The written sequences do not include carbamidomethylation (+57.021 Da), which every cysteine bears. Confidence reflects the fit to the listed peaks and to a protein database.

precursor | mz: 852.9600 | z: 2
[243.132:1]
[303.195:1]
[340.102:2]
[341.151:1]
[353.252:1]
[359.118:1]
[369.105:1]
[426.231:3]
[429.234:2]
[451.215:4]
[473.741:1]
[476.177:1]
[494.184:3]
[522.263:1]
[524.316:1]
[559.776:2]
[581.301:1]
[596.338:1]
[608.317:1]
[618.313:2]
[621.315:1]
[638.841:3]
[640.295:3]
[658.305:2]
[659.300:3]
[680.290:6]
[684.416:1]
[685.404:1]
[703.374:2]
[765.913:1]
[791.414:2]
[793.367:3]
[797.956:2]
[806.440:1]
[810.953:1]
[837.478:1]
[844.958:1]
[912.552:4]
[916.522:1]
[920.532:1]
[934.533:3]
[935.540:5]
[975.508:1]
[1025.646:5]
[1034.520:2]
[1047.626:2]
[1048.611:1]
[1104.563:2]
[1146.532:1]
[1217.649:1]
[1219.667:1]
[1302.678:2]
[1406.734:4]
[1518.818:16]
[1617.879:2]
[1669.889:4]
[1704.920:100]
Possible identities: unknown
Precursor neutral mass: 1703.905 Da

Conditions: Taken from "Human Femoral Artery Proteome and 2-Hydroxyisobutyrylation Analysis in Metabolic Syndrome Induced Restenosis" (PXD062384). Sample from Homo sapiens. Peptides were generated by digestion with trypsin. Acquisition instrument: timsTOF Pro. Fragments with a clear isotope pattern were recalculated as singly charged ions.